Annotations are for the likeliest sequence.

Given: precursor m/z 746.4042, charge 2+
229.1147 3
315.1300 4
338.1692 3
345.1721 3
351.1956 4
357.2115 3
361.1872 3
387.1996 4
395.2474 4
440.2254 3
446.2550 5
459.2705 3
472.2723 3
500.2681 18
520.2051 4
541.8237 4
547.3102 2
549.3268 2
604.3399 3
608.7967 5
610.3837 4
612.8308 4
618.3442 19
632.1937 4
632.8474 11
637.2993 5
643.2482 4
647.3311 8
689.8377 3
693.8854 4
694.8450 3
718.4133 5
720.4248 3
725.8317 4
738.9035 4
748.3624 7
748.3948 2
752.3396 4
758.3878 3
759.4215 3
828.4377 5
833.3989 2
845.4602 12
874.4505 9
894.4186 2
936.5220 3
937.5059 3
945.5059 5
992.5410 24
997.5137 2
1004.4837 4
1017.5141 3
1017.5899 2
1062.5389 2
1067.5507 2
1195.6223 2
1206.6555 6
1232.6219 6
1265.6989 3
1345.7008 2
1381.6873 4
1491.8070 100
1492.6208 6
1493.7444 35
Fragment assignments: y4 (446.26); y5 (547.31); y6 (618.34); y8 (845.46); y9 (992.54); y10 (1206.66); b2 (229.11); b4 (500.27); b5 (647.33); b7 (874.45); b8 (945.51); b11 (1232.62); b12 (1345.70); y8-NH3 (828.44); a4 (472.27)
Proposed sequence: DLGK[+86.0368]FQVATDALK
Certainty: probable, 90%
Modifications: hydroxyisobutyrylation on K4
Formula: C67H110N16O22
Error: -2.8 ppm
Share of listed intensity explained: 29%
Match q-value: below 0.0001
Source protein: Nuclear mitotic apparatus protein 1 (Numa1, E9Q7G0)
Location: 1678-1690
Taxon: Mus musculus

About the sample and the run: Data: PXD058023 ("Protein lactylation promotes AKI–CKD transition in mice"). The biological material was derived from Mus musculus. Sample details: material: kidney. Enzyme: trypsin. For these measurements the instrument was timsTOF Pro. The peak lists were processed by MaxQuant, which moves fragments of known charge to their 1+ m/z.